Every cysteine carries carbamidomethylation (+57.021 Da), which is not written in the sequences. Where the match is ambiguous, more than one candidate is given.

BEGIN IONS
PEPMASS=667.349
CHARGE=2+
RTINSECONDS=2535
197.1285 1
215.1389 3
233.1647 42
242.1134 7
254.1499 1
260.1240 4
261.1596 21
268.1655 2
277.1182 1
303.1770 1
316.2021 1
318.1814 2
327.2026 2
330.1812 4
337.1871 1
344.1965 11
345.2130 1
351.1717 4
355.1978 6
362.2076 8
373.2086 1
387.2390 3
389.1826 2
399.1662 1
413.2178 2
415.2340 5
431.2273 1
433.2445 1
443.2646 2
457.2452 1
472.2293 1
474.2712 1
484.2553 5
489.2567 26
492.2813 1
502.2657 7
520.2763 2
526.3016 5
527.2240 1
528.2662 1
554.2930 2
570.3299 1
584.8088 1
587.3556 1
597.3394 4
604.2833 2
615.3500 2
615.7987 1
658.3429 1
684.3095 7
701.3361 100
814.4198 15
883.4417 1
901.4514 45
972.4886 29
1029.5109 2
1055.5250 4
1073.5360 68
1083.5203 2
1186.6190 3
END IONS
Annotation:
303.18,y(2)
489.26,y(3)
604.28,y(4)
701.34,y(5)
351.17,y(5)++
814.42,y(6)
901.45,y(7)
972.49,y(8)
1073.54,y(9)
1186.62,y(10)
261.16,b(2)
362.21,b(3)
433.24,b(4)
520.28,b(5)
472.23,y(3)-NH3
684.31,y(5)-NH3
883.44,y(7)-H2O
1055.53,y(9)-H2O
528.27,y(9)-H2O++
584.81,y(10)-H2O++
344.20,b(3)-H2O
415.23,b(4)-H2O
502.27,b(5)-H2O
615.35,b(6)-H2O
233.16,a(2)
492.28,a(5)
658.34,prec-H2O++
197.13,internal LT-H2O
215.14,internal LT
242.11,internal TAS-H2O
260.12,internal TAS
373.21,internal LTAS
399.17,internal PDW
527.22,internal PDWQ
Peptide: FLTASIPDWQR (firm)
PTMs: none; Molecular formula: C62H92N16O17; Monoisotopic mass: 1332.6826 Da; Matched intensity: 88%; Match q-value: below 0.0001; Protein's organism: Chaetomium thermophilum; Residues the ladder does not order: Q10-R11

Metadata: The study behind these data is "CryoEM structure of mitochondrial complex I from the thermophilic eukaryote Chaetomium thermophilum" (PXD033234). The sample is from Thermochaetoides thermophila. Recorded for this sample: material: purified mitochondrial complex I. The proteins were cleaved with trypsin. The mass spectrometer used was Orbitrap Fusion Lumos, with HCD as the fragmentation method.